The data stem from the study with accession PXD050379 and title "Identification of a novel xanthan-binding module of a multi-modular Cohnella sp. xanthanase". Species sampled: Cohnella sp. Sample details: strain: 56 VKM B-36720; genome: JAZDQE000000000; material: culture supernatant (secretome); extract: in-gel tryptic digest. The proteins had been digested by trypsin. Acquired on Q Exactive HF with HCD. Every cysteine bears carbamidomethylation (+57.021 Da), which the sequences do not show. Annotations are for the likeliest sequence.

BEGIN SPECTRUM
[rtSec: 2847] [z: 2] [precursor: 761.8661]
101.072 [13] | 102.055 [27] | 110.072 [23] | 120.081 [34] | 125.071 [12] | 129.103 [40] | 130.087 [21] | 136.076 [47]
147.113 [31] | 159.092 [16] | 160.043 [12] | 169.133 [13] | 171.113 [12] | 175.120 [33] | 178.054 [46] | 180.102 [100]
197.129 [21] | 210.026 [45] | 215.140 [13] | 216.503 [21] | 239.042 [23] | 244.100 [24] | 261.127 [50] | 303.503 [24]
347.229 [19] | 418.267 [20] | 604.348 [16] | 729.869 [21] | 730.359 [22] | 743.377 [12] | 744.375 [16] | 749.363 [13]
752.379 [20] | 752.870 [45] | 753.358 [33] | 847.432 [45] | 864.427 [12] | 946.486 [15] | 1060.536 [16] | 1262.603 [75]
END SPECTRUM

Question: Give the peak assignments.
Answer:
immonium E	102.055
y1-H2O	129.103
y1-NH3	130.087
y1	147.113
immonium W	159.092
b2-CH4SO	197.129
b2	261.127
y3	347.229
y4	418.267
y5	604.348
precursor-CH4SO++	729.869
precursor-H2O++	752.870
precursor-NH3++	753.358
y7	847.432
y9	1060.536
y11	1262.603

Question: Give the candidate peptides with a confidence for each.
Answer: LM[+15.9949]SDNVNEWASLK
Probability correct: 99%

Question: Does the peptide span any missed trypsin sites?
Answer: There are none.